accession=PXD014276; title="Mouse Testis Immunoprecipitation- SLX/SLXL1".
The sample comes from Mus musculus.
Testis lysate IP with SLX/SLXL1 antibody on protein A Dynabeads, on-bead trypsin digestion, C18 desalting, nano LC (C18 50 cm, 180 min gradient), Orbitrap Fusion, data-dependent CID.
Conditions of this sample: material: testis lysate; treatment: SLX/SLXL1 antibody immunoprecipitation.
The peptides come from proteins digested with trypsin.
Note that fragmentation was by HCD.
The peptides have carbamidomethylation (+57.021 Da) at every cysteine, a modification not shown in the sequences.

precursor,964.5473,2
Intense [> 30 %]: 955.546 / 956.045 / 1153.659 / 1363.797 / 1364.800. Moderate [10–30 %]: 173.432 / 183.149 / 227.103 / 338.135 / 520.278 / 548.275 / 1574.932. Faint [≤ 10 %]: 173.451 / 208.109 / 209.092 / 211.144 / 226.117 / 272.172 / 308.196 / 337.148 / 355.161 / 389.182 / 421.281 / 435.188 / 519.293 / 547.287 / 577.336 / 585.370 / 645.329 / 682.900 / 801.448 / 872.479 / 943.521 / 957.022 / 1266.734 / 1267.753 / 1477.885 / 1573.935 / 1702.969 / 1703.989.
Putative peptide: QPEPLPLPLAASETLVPR
P(correct): 0.99
Mods: none
Monoisotopic mass: 1927.0779 Da
Error: +1.1 ppm
Share of listed intensity explained: 89%
Backbone bonds with an ion: 10 of 17
Protein: Pericentriolar material 1 protein (Pcm1, Q9R0L6)
Location: 1901-1918
Observed mass: 1927.080 Da
Assigned peaks:
272.17  y2
585.37  y5
801.45  y7
943.52  y9
1153.66  y11
577.34  y11²⁺
1266.73  y12
1363.80  y13
1573.94  y15
1702.97  y16
226.12  b2
355.16  b3
872.48  b8
208.11  b2-H2O
209.09  b2-NH3
337.15  b3-H2O
338.14  b3-NH3
435.19  b4-NH3
547.29  b5-H2O
548.28  b5-NH3
645.33  b6-NH3
955.55  prec-H2O²⁺
956.05  prec-NH3²⁺
183.15  PL-CO internal
211.14  PL internal
227.10  PE internal
308.20  PLP internal
421.28  PLPL internal
1364.80  y13 M+1
1574.93  y15 M+1